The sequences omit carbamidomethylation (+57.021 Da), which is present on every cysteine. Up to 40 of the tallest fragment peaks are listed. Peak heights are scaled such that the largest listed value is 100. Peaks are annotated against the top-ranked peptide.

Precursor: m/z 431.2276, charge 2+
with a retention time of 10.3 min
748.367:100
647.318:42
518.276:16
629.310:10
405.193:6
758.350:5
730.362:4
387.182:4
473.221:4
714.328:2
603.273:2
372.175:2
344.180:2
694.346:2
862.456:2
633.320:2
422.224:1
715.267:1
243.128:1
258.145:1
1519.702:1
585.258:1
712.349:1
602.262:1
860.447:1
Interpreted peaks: y3 = 405.193, y4 = 518.276, y5 = 647.318, y6 = 748.367, b3 = 344.180, y2-H2O = 258.145, y3-H2O = 387.182, y5-H2O = 629.310, y6-H2O = 730.362, p-H2O^2 = 422.224, int. ELE = 372.175, int. TELE = 473.221
Proposed peptides:
- ITELEEK (0.98)
PTMs: none
Elemental formula: C37H64N8O15
Calculated monoisotopic mass: 860.4491 Da
Matched intensity: 90%
Bond coverage: 4 of 6
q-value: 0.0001
Observed mass: 860.441 Da

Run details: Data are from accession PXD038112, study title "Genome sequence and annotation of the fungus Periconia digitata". Material from Periconia digitata was analysed. Experimental condition: strain: Y3 (CNCM I-4278); material: mycelium. Enzyme: trypsin. Spectrometer: timsTOF Pro.